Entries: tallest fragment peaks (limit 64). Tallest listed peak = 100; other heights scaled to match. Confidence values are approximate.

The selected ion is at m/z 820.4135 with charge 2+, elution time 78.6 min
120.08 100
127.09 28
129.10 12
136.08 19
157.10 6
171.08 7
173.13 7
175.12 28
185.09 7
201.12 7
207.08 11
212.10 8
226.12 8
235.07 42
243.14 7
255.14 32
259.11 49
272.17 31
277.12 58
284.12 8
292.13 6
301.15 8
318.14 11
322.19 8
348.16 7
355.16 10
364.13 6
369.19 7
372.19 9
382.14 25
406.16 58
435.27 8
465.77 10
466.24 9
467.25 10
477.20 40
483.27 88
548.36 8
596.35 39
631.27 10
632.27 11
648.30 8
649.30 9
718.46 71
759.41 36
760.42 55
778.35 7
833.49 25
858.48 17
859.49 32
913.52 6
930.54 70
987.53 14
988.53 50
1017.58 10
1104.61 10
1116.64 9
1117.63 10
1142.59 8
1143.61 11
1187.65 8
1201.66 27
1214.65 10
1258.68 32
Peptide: M[+15.9949]SFGPSSPN[+0.9840]GILLFR - high
Mods: oxidation on M1 and deamidation on N9
Formula: C74H114N18O22S
Calculated mass: 1638.8076 Da
Precursor mass error: +3.0 ppm
Intensity explained: 37%
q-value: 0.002
Species: Salpingoeca rosetta
Neutral mass: 1638.812 Da
Stretches of unproven order: M1-S2, G10-I11
Interpreted peaks: 120.08 [immonium F], 171.08 [b2-CH4SO], 175.12 [y1], 207.08 [a2], 235.07 [b2], 292.13 [internal SFG], 318.14 [b3-CH4SO], 322.19 [y2], 364.13 [b3-H2O], 382.14 [b3], 435.27 [y3], 465.77 [y8^2], 548.36 [y4], 718.46 [y6], 833.49 [y7], 913.52 [y8-NH3], 930.54 [y8], 1017.58 [y9], 1104.61 [y10], 1201.66 [y11], 1258.68 [y12]

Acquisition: The proteins were cleaved with trypsin.